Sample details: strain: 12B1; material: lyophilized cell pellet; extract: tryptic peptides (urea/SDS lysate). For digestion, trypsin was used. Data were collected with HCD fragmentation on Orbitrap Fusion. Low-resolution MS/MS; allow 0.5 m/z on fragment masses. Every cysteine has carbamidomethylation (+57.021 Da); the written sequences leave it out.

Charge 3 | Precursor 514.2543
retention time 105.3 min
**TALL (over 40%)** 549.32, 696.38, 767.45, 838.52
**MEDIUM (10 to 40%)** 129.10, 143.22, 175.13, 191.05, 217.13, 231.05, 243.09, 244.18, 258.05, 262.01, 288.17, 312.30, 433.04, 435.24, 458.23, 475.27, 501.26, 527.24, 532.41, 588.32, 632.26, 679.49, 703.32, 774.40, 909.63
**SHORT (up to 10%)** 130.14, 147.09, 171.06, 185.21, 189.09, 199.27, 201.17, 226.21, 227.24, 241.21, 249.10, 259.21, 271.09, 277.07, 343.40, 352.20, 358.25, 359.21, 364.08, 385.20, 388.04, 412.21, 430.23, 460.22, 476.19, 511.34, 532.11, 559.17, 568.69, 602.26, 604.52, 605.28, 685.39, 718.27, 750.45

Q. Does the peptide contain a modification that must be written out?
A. Nope.

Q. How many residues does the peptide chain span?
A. Residue count: 14.

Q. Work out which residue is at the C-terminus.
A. It is arginine (R).

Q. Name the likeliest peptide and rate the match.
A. DKDAAMAAAFNFLR
Posterior probability: 0.99

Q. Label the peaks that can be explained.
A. 175.13 is y1, 226.21 is b2-H2O, 288.17 is y2, 343.40 is b7-H2O++, 352.20 is b7++, 359.21 is b3, 412.21 is b4-H2O, 430.23 is b4, 435.24 is y3, 501.26 is b5, 549.32 is y4, 632.26 is b6, 685.39 is b7-H2O, 696.38 is y5, 703.32 is b7, 750.45 is y6-NH3, 767.45 is y6, 774.40 is b8, 838.52 is y7, 909.63 is y8

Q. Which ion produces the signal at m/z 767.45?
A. The signal at m/z 767.45 corresponds to y6, namely the last 6 residues (AFNFLR), charge 1+.

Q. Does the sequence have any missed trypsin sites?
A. It contains 1, located after K2.

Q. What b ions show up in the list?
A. b3, b4, b5, b6, b7 and b8.

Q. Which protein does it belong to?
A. Elongation factor 1-beta (AB1Y20_000683, A0AB34K8Q3), residues 284 to 297.